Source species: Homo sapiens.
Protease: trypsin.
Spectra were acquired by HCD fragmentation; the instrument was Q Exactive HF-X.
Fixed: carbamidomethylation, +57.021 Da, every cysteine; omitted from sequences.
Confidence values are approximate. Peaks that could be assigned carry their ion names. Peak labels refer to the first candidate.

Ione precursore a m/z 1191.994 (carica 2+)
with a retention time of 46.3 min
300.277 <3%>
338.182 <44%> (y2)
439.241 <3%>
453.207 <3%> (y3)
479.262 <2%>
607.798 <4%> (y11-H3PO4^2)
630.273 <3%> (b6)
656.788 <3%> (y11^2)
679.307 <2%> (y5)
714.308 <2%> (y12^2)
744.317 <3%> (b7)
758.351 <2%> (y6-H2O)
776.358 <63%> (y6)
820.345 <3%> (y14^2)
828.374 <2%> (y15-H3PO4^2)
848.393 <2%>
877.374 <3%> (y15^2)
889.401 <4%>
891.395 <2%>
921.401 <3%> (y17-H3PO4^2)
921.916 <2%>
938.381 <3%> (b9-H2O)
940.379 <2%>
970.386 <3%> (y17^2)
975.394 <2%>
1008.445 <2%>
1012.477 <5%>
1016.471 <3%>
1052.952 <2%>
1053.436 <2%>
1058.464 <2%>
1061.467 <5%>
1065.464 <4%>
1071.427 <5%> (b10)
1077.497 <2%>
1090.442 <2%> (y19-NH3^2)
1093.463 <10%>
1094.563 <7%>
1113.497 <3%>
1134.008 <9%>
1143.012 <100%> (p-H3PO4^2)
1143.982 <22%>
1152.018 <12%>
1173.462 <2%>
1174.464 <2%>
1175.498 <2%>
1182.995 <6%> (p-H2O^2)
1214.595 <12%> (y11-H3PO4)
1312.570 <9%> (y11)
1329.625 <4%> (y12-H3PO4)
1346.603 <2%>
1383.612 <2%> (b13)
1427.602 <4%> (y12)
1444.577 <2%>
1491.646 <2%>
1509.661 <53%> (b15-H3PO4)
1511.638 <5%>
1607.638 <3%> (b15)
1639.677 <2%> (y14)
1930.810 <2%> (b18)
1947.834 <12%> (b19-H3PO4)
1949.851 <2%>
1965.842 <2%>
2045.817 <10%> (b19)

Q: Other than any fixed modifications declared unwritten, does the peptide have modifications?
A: Yes, report phosphorylation on S15.

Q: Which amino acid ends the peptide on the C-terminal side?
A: It is arginine (R).

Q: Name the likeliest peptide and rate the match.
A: SVQEGENPDDGVRGS(ph)PPEDYR
Estimated confidence: 99%

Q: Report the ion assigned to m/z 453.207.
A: Assignment for m/z 453.207: y3, i.e. the last 3 residues (DYR), charge 1+.